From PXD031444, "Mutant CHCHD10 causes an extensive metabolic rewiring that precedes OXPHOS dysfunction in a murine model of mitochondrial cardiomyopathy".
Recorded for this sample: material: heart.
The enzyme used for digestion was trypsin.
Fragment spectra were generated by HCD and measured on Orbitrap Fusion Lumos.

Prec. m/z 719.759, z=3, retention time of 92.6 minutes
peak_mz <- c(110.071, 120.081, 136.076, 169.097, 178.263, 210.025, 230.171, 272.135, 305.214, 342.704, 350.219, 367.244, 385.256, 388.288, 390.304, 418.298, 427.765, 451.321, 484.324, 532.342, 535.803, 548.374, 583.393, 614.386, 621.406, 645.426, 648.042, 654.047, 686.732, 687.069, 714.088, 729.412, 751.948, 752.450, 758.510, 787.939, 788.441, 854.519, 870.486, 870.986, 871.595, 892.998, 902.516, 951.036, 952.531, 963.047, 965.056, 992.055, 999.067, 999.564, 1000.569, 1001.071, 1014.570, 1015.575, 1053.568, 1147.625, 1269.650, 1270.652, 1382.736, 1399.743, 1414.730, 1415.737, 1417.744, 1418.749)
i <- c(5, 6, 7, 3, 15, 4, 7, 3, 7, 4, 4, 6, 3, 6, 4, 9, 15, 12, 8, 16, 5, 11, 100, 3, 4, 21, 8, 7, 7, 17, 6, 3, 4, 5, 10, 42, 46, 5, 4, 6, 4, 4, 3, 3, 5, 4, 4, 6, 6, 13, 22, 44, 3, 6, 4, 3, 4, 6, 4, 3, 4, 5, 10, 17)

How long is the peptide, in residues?
It contains 16 residues.

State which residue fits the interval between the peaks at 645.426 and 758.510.
The distance between the peaks is 113.084, which fits the residue mass of leucine or isoleucine (L/I), 113.084.

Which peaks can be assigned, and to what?
* 583.393 = y5
* 854.519 = y7 +RD
* 427.765 = y7²⁺
* 535.803 = y9²⁺ +TD
* 1399.743 = y12 +LSE
* 870.486 = y15²⁺ +NII
* 418.298 = b1 +(+304.21)-I
* 532.342 = b2 +N
* 645.426 = b3 +I
* 758.510 = b4 +I
* 871.595 = b5 +L
* 787.939 = b11²⁺
* 1053.568 = y9-NH3
* 1269.650 = y11-NH3
* 1382.736 = y12-NH3
* 390.304 = a1
* 714.088 = parent-NH3³⁺
* 272.135 = int DR
* 367.244 = int PLR
* 305.214 = cleaved tag
* 788.441 = b11²⁺ isotope
* 870.986 = y15²⁺ isotope

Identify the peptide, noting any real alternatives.
(+304.21)-INIILSETDRDPLRVV
How sure: 99%

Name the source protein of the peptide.
NIF3-like protein 1 (Nif3l1, Q9EQ80), residues 361 to 376.

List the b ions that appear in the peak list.
b1, b2, b3, b4, b5 and b11.

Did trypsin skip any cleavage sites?
Uncut after R10 and R14; total 2.

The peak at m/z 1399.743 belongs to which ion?
Ion y12 is the peak at m/z 1399.743: the last 12 residues (LSETDRDPLRVV), charge 1+.